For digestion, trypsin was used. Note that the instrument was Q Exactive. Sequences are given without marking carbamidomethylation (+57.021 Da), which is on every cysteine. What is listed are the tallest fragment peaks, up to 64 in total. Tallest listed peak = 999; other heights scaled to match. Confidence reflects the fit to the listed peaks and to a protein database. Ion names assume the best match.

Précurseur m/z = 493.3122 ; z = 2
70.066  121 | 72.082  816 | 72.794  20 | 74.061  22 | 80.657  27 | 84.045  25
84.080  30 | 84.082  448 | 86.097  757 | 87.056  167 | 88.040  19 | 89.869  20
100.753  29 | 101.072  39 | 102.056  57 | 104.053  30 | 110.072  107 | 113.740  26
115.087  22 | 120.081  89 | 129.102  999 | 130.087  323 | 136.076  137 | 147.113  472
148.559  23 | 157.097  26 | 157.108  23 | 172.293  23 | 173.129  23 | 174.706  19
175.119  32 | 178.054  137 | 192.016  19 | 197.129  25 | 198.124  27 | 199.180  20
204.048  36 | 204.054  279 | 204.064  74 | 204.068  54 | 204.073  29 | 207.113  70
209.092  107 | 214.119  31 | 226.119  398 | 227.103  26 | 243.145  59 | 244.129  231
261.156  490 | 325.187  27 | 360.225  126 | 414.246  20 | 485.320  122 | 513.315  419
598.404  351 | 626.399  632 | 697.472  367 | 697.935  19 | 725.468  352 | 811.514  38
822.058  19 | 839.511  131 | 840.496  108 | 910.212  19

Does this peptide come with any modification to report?
No, none to report.

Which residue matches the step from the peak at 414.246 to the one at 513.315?
The gap equals 99.069 and corresponds to valine (V), which has a residue mass of 99.068.

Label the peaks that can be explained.
147.11 [y1 +K]; 261.16 [y2 +N]; 360.23 [y3 +V]; 414.25 [b4]; 513.32 [b5 +V]; 626.40 [b6 +I]; 725.47 [b7 +V]; 839.51 [b8 +N]; 129.10 [y1-18]; 130.09 [y1-17]; 243.15 [y2-18]; 244.13 [y2-17]; 485.32 [a5]; 598.40 [a6]; 697.47 [a7]; 811.51 [a8]; 157.10 [int GV]; 214.12 [int VN]; 72.08 [immonium V]; 84.08 [immonium K-17]; 86.10 [immonium L/I]; 87.06 [immonium N]

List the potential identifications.
RSLGVIVNK, near certain, 98%

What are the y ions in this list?
y1, y2 and y3.